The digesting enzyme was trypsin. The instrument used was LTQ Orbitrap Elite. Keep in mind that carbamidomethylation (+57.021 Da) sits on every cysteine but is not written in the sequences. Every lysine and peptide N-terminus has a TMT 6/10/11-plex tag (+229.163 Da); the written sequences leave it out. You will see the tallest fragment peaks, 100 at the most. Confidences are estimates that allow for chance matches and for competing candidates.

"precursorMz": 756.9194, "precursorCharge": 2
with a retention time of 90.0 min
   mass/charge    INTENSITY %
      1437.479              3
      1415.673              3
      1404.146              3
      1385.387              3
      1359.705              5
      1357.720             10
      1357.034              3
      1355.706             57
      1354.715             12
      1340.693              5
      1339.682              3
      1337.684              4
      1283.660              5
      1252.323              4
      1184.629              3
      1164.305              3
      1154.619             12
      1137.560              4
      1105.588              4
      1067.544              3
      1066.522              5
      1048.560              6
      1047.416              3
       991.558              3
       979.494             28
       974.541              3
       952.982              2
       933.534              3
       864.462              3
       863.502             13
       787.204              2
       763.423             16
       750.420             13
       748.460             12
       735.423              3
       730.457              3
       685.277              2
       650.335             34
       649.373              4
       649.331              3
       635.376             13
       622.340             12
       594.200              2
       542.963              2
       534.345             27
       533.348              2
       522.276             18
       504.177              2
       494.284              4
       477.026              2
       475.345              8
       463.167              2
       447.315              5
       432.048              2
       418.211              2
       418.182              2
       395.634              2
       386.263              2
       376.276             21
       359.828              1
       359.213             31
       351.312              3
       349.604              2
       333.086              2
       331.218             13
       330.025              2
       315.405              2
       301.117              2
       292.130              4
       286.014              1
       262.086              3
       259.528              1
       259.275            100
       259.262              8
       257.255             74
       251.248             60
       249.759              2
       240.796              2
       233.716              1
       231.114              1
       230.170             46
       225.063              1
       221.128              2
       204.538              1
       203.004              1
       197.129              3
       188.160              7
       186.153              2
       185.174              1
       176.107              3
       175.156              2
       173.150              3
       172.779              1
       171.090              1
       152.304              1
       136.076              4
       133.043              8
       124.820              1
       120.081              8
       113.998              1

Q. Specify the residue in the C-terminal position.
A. That is lysine (K).

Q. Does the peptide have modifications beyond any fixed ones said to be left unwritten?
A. No, there is none to report.

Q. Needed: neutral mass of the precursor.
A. 1511.824 Da. Working: subtract the proton mass 1.00728 from the m/z, then multiply by 2.

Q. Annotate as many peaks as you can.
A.
whole tag: 230.170
b3: 650.335
b1: 359.213
b6: 979.494
y3: 534.345
y1: 376.276
b2: 522.276
b4: 763.423
a1: 331.218
y5: 750.420
y6: 863.502
y8: 1154.619
a3: 622.340
b7: 1066.522
y2: 447.315
y4: 649.373
a2: 494.284
b8: 1137.560
immonium Y: 136.076
y7-NH3: 974.541
y7: 991.558
a4: 735.423
b5: 864.462

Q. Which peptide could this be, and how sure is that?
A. EYQLTDSAK [secure]

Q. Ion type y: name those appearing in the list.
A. y1, y2, y3, y4, y5, y6, y7 and y8.

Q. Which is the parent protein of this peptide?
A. Guanine nucleotide-binding protein subunit alpha (MGAL_10B079922, A0A8B6GHF9), residues 126 to 134.

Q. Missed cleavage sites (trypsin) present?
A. Missed sites: 0.

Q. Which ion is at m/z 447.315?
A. Assignment for m/z 447.315: y2, i.e. the last 2 residues (AK), charge 1+.